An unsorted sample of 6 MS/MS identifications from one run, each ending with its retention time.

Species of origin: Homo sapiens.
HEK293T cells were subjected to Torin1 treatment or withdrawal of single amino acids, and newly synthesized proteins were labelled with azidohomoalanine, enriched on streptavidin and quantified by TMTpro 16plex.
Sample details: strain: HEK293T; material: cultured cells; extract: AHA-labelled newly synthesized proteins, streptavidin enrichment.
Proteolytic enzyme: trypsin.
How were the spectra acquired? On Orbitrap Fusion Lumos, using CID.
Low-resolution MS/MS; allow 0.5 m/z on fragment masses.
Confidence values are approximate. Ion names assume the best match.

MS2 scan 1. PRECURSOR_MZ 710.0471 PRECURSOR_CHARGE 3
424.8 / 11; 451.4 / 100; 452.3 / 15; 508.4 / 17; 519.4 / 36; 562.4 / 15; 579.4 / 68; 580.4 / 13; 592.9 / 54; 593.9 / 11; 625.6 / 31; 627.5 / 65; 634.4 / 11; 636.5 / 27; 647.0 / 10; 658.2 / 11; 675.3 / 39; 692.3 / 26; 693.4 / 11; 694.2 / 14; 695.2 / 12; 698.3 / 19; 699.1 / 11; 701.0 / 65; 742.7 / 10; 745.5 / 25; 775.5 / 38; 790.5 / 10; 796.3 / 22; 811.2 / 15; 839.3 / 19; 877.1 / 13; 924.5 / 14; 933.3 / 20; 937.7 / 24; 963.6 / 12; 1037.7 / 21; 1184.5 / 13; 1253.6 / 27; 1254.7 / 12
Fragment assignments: {"451.4": "y1", "452.3": "y1 13C", "519.4": "b6++", "562.4": "y2-NH3", "579.4": "y2", "580.4": "y2 13C", "592.9": "b7++", "627.5": "b8-H2O++", "636.5": "b8++", "701.0": "b9-H2O++", "775.5": "b10++", "924.5": "b5", "1037.7": "b6", "1184.5": "b7", "1253.6": "b8-H2O", "1254.7": "b8-H2O 13C"}
Call: [TMTpro]-EFLDDLFSFMQK[TMTpro]
Confidence in the match: 0.99
RT: 155.9 min

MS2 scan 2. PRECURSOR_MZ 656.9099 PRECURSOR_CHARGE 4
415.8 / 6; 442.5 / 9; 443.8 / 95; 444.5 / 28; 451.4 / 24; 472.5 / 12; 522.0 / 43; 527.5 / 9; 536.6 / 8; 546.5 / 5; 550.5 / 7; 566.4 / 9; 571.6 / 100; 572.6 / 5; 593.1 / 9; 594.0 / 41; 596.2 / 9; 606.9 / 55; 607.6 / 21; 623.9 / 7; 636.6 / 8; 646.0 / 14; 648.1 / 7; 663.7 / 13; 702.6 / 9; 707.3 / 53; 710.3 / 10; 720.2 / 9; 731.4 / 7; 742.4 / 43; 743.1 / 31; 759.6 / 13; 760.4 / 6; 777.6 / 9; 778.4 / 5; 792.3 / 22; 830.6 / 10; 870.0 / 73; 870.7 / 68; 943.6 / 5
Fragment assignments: {"443.8": "y5++", "451.4": "y1", "472.5": "b6++", "522.0": "y6++", "546.5": "y2-H2O", "571.6": "y7++", "606.9": "y8++", "663.7": "y9++", "707.3": "b10++", "720.2": "y10++", "731.4": "b4", "742.4": "b11++", "777.6": "y11++", "792.3": "b12++", "830.6": "b5", "870.0": "b13++", "943.6": "b6"}
Call: [TMTpro]-VPMVVLQDILAVRPPQIK[TMTpro]
Confidence in the match: 0.99
RT: 153.7 min

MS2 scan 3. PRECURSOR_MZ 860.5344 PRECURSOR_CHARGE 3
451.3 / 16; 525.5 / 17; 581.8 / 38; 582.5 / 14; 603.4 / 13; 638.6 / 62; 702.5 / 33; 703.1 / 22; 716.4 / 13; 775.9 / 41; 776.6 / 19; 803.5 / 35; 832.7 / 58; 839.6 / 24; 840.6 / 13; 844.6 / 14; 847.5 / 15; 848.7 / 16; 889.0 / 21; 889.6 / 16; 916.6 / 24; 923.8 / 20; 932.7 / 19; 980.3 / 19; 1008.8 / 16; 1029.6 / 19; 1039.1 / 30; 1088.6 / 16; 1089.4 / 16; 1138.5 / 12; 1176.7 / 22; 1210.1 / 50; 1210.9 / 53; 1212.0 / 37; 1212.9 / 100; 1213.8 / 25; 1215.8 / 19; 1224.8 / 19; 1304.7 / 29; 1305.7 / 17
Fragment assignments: {"525.5": "b4++", "581.8": "b5++", "603.4": "y5", "638.6": "b6++", "702.5": "b7++", "716.4": "y6", "775.9": "b8++", "803.5": "y7", "832.7": "b9++", "889.0": "b10++", "916.6": "y8", "923.8": "b11-H2O++", "932.7": "b11++", "980.3": "b12-H2O++", "1029.6": "y9", "1039.1": "y15++", "1088.6": "y16++", "1176.7": "y10", "1304.7": "y11", "1305.7": "y11 13C"}
Call: [TMTpro]-VVNK[TMTpro]LIQFLISLVQSNR
Confidence in the match: 0.99
RT: 173.4 min

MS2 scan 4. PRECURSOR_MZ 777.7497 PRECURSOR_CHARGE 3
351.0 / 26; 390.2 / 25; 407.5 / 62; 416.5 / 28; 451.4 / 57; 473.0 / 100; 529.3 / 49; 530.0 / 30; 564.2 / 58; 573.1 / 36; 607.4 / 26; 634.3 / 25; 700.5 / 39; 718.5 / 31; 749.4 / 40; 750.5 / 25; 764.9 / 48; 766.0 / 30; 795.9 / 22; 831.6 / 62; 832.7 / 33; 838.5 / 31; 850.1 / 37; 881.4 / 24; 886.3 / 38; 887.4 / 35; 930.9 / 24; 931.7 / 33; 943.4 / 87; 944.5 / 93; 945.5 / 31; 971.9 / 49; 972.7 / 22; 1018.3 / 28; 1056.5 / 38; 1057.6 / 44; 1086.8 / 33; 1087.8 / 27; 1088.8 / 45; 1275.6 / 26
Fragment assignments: {"390.2": "y3", "416.5": "b5++", "634.3": "y5", "718.5": "b4", "749.4": "y6", "750.5": "y6 13C", "831.6": "b5", "832.7": "b5 13C", "886.3": "y7", "943.4": "y8", "944.5": "b6", "945.5": "b6 13C", "971.9": "b15++", "1056.5": "y9", "1057.6": "b7", "1275.6": "b9"}
Call: [TMTpro]-NIVSLLLSMLGHDEDNTR
Confidence in the match: 0.99
RT: 162.9 min

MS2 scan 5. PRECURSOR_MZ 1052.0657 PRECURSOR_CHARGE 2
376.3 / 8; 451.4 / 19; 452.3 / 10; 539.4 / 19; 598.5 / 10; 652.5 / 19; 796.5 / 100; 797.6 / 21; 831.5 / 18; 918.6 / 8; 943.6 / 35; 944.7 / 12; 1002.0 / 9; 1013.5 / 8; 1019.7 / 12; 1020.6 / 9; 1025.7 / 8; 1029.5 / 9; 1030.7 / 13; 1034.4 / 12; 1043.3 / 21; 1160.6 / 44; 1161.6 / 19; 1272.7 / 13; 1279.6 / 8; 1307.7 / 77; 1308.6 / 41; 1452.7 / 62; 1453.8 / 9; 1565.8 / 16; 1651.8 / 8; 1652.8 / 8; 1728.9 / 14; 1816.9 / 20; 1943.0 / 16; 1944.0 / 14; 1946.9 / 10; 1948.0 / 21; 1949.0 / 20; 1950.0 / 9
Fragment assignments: {"451.4": "y1", "452.3": "b1", "539.4": "b2", "598.5": "y2", "796.5": "y4", "797.6": "y4 13C", "831.5": "b4", "918.6": "b5", "943.6": "y5", "944.7": "y5 13C", "1029.5": "b6-H2O", "1043.3": "parent-H2O++", "1160.6": "b7", "1161.6": "b7 13C", "1272.7": "y8", "1279.6": "a8", "1307.7": "b8", "1308.6": "b8 13C", "1651.8": "y11"}
Call: [TMTpro]-FSYESELFPTFK[TMTpro]
Confidence in the match: 0.99
RT: 88.2 min

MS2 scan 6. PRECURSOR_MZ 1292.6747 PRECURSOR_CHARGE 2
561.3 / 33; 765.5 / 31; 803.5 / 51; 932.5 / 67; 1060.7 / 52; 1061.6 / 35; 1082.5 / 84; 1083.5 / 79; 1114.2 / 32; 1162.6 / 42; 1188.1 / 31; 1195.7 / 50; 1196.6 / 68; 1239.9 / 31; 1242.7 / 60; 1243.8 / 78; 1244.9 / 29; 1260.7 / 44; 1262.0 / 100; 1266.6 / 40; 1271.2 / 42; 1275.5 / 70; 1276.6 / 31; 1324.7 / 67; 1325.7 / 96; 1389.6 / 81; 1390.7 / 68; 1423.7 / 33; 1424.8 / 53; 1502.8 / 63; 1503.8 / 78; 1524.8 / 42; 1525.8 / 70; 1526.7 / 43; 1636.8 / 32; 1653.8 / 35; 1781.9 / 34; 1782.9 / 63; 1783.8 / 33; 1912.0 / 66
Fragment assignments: {"561.3": "b2", "765.5": "y6", "803.5": "b4", "932.5": "b5", "1060.7": "b6", "1061.6": "b6 13C", "1082.5": "y9", "1195.7": "y10", "1242.7": "b8-H2O", "1260.7": "b8", "1324.7": "y11", "1389.6": "b9", "1390.7": "b9 13C", "1423.7": "y12", "1502.8": "b10", "1524.8": "y13", "1781.9": "y15"}
Call: [TMTpro]-QQLEEQTVELSTEVQSLYR
Confidence in the match: 0.99
RT: 86.5 min